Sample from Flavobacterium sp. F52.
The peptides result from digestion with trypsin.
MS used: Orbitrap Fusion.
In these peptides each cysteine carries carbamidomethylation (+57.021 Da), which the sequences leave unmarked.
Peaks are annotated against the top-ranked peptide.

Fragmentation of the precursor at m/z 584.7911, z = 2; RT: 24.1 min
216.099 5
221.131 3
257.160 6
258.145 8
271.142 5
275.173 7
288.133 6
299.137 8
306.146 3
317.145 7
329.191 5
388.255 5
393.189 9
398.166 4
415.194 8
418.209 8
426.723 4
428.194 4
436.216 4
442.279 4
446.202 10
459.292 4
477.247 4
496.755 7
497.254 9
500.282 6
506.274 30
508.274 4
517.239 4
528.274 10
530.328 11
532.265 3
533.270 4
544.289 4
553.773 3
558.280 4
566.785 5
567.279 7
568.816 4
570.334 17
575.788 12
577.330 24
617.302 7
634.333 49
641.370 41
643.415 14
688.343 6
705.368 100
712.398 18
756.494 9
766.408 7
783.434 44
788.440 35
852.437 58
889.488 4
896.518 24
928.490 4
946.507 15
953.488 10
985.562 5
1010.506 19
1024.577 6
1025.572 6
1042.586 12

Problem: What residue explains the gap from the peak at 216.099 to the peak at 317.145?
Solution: Delta = 101.046; match: threonine (T) (residue mass 101.048).

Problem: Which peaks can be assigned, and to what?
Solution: y6 = 705.368, y7 = 852.437, y5 = 634.333, y6-CH4SO = 641.370, y7-CH4SO = 788.440, y4 = 506.274, y9 = 1010.506, y5-CH4SO = 570.334, y9-CH4SO = 946.507, precursor-H2O++ = 575.788, b5-H2O = 446.202, y8 = 953.488, y3 = 393.189, b4-H2O = 299.137, y7-NH3++ = 418.209, y9-H2O++ = 496.755, b4 = 317.145, y5-NH3 = 617.302, y6-NH3 = 688.343, internal GTF-H2O = 288.133, b3 = 216.099, y3-CH4SO = 329.191, b6-H2O = 517.239, y7++ = 426.723, y4-CH4SO = 442.279, y8-CH4SO = 889.488, y8++ = 477.247, internal GTF = 306.146, y10-H2O++ = 532.265

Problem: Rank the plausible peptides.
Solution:
1. SAGTFAQLM(ox)AR - very high

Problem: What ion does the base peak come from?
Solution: The ion y6 gives the peak at m/z 705.368; it corresponds to the last 6 residues (AQLMAR), charge 1+.

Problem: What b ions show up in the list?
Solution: b3 and b4.

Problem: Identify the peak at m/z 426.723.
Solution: That peak, m/z 426.723, is y7++: the last 7 residues (FAQLMAR), charge 2+.